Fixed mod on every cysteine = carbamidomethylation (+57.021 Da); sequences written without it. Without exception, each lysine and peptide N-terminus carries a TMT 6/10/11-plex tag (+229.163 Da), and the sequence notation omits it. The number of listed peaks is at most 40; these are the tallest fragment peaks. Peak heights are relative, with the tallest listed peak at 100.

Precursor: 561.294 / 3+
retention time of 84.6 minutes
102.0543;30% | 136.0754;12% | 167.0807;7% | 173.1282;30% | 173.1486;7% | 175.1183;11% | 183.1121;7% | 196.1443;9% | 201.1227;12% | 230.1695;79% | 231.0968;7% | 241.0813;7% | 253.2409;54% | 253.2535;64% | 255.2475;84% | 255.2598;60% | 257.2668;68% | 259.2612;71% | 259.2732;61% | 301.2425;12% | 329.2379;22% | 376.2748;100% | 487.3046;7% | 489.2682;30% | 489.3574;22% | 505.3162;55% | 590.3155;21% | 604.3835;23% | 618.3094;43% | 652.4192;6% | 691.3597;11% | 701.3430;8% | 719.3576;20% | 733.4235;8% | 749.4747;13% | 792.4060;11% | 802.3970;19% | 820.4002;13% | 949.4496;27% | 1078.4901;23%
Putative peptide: VCETTEEVEK (near certain)
Modifications: only the fixed ones | Chemical formula: C65[13C]8H122N14[15N]2O26S | Explained intensity: 48% | Cleavages seen: 9 of 9 | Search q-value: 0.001 | From protein: Succinate--CoA ligase [ADP-forming] subunit beta, mitochondrial (MGAL_10B061959, A0A8B6DSZ3) | Stretches of unproven order: none
Matched peaks: y1 = 376.27, y2 = 505.32, y3 = 604.38, y4 = 733.42, b1 = 329.24, b2 = 489.27, b3 = 618.31, b4 = 719.36, b5 = 820.40, b6 = 949.45, b7 = 1078.49, y2-18 = 487.30, b4-18 = 701.34, b5-18 = 802.40, a1 = 301.24, a3 = 590.32, a4 = 691.36, a5 = 792.41, imm E = 102.05, cleaved tag = 230.17

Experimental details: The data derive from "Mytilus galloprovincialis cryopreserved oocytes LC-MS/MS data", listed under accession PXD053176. The sample is from Mytilus galloprovincialis. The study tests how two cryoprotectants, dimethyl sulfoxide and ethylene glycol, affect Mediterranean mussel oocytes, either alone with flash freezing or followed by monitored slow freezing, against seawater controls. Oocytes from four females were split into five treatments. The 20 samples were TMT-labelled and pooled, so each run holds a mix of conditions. Digestion protease: trypsin. The peptides were measured on LTQ Orbitrap Elite.